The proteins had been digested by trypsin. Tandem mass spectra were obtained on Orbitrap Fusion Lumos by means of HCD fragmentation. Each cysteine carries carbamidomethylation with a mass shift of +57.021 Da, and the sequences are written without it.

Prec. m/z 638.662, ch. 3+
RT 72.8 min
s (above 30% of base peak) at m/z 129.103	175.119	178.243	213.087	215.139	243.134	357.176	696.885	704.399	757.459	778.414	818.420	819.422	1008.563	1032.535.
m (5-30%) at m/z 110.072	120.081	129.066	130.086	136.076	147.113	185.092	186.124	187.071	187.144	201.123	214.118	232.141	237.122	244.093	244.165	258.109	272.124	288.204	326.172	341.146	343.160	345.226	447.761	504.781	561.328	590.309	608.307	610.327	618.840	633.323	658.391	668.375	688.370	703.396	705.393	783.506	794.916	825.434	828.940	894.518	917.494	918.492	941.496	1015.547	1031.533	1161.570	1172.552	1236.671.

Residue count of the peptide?
17 residues.

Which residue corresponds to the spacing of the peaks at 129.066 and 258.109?
The observed gap, 129.043, agrees with the residue mass of glutamate (E), 129.043.

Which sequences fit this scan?
AGETYGVDINHVQEIIR
Match confidence: 99%

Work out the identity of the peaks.
110.072 immonium H; 129.066 b2; 136.076 immonium Y; 175.119 y1; 258.109 b3; 272.124 int GVD; 288.204 y2; 341.146 b4-18; 343.160 int DIN; 357.176 int VQE; 447.761 y7(2+); 504.781 y8(2+); 561.328 y9(2+); 610.327 y10-17(2+); 618.840 y10(2+); 658.391 y5; 668.375 y11(2+); 688.370 y12-17(2+); 696.885 y12(2+); 757.459 y6; 778.414 y13(2+); 828.940 y14(2+); 894.518 y7; 1008.563 y8; 1236.671 y10

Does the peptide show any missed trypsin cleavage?
Missed sites: 0.

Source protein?
Chemotaxis protein CheW (Moth_0741, Q2RKI0), residues 17 to 33 (not unique: other genes encoding it, 1).

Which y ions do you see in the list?
y1, y2, y5, y6, y7, y8, y9, y10, y11, y12, y13 and y14.

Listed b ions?
b2 and b3.